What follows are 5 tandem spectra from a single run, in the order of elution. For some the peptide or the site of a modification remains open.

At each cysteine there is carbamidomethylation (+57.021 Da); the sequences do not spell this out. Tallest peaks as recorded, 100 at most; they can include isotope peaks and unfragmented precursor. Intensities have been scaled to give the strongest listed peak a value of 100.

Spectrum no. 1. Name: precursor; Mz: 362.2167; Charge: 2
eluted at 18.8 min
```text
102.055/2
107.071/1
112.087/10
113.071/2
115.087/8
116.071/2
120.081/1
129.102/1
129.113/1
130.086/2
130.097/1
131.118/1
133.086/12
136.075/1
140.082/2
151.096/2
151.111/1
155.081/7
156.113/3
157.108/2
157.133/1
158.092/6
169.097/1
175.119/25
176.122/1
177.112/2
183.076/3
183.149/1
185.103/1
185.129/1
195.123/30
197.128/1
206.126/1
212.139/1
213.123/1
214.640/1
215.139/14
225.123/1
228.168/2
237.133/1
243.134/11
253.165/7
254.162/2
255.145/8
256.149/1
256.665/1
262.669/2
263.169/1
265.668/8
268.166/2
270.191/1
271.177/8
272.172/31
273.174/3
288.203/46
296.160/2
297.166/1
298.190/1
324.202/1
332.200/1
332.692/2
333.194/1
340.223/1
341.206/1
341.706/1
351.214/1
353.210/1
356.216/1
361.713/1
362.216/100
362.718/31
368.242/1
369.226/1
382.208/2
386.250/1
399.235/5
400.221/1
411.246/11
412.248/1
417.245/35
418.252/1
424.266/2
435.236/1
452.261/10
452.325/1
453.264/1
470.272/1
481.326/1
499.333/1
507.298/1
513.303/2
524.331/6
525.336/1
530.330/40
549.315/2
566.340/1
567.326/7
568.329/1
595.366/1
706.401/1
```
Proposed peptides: unassigned

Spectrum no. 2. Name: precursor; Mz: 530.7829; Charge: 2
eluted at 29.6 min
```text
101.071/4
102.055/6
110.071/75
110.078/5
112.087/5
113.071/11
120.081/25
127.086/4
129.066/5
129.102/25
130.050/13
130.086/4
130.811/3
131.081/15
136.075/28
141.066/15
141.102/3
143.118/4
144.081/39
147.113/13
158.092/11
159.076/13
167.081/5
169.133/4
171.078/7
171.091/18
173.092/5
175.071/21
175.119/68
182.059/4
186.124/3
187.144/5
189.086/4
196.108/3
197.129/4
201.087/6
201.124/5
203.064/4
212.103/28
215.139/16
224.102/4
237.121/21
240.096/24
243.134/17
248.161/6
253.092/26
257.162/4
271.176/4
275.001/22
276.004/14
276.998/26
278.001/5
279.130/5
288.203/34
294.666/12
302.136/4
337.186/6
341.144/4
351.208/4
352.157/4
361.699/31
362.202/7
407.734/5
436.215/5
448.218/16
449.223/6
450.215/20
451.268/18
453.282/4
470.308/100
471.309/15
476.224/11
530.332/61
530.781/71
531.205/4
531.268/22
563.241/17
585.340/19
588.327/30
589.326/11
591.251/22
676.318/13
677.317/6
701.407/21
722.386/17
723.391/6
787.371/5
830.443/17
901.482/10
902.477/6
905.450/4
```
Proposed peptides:
1. GTAELHYLR isolated at M+1 (confidence 90%)
Fragment matches: immonium E = 102.055, immonium H = 110.071, immonium R-NH3 = 112.087, a(2) = 131.081, immonium Y = 136.075, b(2)-H2O = 141.066, y(1)-NH3 = 158.092, b(2) = 159.076, y(1) = 175.119, b(3)-H2O = 212.103, y(2)-NH3 = 271.176, y(2) = 288.203, y(4)++ = 294.666, TAE internal = 302.136, b(4)-H2O = 341.144, y(5)++ = 351.208, y(3) = 451.268, y(4) = 588.327, y(4) isotope = 589.326, y(5) = 701.407, y(6) = 830.443, y(7) = 901.482

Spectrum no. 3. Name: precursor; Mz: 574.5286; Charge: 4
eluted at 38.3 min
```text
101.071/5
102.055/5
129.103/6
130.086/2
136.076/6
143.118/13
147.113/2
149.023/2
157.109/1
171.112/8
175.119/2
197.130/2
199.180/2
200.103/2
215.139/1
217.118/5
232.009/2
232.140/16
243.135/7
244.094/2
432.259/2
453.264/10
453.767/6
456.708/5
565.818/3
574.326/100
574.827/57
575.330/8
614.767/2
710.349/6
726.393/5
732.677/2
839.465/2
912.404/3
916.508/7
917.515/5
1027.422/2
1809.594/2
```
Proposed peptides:
1. VAQIRQEIENSDSDYDREK (confidence 90%)
Fragment matches: immonium Q = 101.071, immonium E = 102.055, y(1)-H2O = 129.103, y(1)-NH3 = 130.086, immonium Y = 136.076, a(2) = 143.118, y(1) = 147.113, b(2) = 171.112, y(3) = 432.259, y(7)++ = 456.708, y(10)++ = 614.767, y(5) = 710.349, y(18)+++ = 732.677, y(7) = 912.404, y(8) = 1027.422

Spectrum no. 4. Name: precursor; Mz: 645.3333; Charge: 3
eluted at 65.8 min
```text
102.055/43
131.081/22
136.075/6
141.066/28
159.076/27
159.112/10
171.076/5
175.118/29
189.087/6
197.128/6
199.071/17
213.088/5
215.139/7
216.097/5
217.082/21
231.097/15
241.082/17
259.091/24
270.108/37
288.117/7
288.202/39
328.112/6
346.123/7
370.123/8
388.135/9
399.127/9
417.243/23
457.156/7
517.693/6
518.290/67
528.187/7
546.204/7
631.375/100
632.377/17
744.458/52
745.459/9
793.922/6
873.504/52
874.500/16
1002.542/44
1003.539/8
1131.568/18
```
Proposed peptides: not identified

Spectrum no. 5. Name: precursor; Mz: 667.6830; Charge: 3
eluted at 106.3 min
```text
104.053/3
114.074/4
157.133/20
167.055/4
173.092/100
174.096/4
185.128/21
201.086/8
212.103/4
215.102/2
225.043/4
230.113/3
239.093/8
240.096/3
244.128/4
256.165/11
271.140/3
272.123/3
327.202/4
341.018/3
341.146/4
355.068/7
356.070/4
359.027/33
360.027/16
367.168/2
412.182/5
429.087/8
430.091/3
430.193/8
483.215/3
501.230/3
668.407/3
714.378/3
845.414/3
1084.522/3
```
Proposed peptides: unidentified

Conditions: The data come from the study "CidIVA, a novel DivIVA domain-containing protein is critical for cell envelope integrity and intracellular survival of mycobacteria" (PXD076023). The digest was prepared with trypsin. Instrument: orbitrap (fragmentation by HCD).